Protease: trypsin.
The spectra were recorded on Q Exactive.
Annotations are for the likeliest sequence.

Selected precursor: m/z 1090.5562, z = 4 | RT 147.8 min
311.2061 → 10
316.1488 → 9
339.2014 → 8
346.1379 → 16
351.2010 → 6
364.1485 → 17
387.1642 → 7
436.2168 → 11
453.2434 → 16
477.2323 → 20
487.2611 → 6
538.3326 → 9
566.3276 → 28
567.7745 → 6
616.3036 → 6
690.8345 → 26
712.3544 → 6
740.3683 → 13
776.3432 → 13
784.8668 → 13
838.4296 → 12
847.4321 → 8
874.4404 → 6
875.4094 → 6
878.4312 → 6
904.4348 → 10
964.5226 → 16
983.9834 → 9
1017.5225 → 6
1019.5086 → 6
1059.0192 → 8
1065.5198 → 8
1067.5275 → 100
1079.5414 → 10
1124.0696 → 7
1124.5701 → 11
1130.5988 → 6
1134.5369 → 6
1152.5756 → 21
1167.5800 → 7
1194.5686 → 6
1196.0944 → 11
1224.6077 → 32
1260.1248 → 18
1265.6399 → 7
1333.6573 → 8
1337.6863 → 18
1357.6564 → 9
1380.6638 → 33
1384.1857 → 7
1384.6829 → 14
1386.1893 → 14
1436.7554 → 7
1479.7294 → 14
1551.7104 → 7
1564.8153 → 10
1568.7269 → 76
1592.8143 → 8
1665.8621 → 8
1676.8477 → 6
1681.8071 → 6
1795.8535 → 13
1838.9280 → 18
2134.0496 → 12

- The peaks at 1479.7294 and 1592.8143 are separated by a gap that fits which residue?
  Subtraction gives 113.0849, which matches the residue mass of leucine or isoleucine (L/I) (113.0841).

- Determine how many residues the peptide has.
  It contains 40 residues.

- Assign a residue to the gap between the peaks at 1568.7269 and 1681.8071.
  The gap comes to 113.0802. The residue that fits is leucine or isoleucine (L/I), residue mass 113.0841.

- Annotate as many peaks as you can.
  1067.5275: y19^2+, 1568.7269: y13, 1380.6638: b12, 1224.6077: y23^2+, 566.3276: int(PAGINI), 690.8345: b12^2+, 477.2323: b4, 1260.1248: y24^2+, 364.1485: b3, 964.5226: y8, 346.1379: b3-18, 453.2434: int(PAGIN), 1384.6829: y26^2+ isotope, 1479.7294: b13, 740.3683: b13^2+, 1795.8535: y15, 784.8668: y13^2+, 838.4296: b15-18^2+, 2134.0496: y19, 1124.5701: y20^2+ isotope, 1196.0944: y22^2+, 1564.8153: a14, 1079.5414: y9, 316.1488: int(SLD), 847.4321: b15^2+, 339.2014: int(GIPA), 1059.0192: y19-17^2+, 1065.5198: b9, 1333.6573: y25^2+, 1592.8143: b14, 1384.1857: y26^2+, 1551.7104: y13-17, 1124.0696: y20^2+, 1265.6399: b11, 1194.5686: y10, 1681.8071: y14, 1676.8477: b15-17, 351.2010: y3, 1134.5369: b10-18, 1019.5086: b19-18^2+, 567.7745: b10-18^2+

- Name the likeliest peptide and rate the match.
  {"DTFLKPDFTSLDVLTFAGSGIPAGINIPNYDDIRQSEGFK": "99%"}

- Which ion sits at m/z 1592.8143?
  The ion b14 accounts for m/z 1592.8143: the first 14 residues (DTFLKPDFTSLDVL), charge 1+.

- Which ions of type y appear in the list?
  y3, y8, y9, y10, y13, y14, y15, y19, y20, y22, y23, y24, y25 and y26.